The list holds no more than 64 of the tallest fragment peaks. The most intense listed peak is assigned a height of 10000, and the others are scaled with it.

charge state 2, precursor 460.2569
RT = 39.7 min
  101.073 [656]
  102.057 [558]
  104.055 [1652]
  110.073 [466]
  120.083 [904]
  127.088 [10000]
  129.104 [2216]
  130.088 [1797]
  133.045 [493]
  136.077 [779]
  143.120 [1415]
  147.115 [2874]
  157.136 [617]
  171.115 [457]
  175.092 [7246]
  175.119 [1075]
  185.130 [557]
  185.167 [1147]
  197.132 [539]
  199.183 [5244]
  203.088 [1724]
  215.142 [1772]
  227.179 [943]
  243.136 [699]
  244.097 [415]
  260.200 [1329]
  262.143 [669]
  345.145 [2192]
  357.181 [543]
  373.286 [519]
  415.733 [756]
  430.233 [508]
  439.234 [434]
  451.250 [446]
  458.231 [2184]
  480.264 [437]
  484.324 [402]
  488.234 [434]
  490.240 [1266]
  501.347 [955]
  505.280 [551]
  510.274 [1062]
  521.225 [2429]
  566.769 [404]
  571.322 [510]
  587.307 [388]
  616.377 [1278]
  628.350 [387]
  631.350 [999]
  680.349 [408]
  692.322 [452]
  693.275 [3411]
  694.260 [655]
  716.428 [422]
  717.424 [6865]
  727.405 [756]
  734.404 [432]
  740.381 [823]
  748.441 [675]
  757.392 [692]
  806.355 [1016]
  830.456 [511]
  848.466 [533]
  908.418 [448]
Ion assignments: 147.115 y1+, 260.200 y2+, 373.286 y3+, 501.347 y4+, 616.377 y5+, 717.424 y6+, 848.466 y7+, 203.088 b2+, 129.104 y1-H2O+, 130.088 y1-NH3+, 484.324 y4-NH3+, 830.456 y7-H2O+, 415.733 y7-H2O++, 175.092 a2+, 451.250 precursor-H2O++, 345.145 int TDQ, 357.181 int DQL, 458.231 int TDQL, 101.073 imm. Q, 104.055 imm. M
Ranking: {"AMTDQLIK": 0.99}
Mods: none | Calculated mass: 918.4845 Da | Precursor error: +16.1 ppm | Matched intensity: 43% | Precursor neutral mass: 918.499 Da | Residues whose order the peaks leave open: none

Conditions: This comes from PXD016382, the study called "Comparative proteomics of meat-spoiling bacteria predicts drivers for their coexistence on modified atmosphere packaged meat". Sample details: material: bacterial cells; medium: meat simulation medium; time: exponential growth phase. Digest: trypsin. Tandem mass spectra were obtained on Q Exactive HF-X by means of HCD fragmentation.